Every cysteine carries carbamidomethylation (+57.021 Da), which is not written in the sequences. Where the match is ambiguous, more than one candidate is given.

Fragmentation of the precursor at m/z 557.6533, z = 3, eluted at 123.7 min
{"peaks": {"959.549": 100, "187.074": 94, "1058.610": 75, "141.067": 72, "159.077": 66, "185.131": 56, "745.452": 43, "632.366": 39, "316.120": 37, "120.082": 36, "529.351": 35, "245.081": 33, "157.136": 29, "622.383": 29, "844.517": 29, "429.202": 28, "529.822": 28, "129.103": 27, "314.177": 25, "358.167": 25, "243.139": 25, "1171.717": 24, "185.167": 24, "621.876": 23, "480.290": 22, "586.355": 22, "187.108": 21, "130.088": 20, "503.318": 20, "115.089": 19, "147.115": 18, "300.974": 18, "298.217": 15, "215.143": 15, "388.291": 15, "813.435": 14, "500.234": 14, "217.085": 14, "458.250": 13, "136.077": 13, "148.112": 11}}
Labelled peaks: 147.115 y1 +K, 388.291 y3 +KL, 503.318 y4 +D, 632.366 y5 +E, 745.452 y6 +L, 844.517 y7 +V, 959.549 y8 +D, 1058.610 y9 +V, 529.822 y9++, 1171.717 y10 +L, 586.355 y10++, 621.876 y11++ +A, 187.074 b2 +AD, 316.120 b3 +E, 429.202 b4 +L, 500.234 b5 +A, 129.103 y1-H2O, 130.088 y1-NH3, 159.077 a2, 157.136 int. LA-CO, 185.131 int. LA, 217.085 int. DE-CO, 245.081 int. DE, 298.217 int. LAL, 622.383 y11++ isotope
Putative IDs:
  ADELALVDVLEDKLK (prob. 0.50)
  ADELALVDVIEDKLK (prob. 0.50)
Precursor neutral mass: 1669.938 Da

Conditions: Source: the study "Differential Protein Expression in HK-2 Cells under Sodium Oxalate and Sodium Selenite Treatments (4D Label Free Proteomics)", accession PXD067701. The sample comes from Homo sapiens. Sample details: strain: HK-2; material: cells. The proteins underwent trypsin digestion. The spectra come from Q Exactive, and fragmentation was by HCD.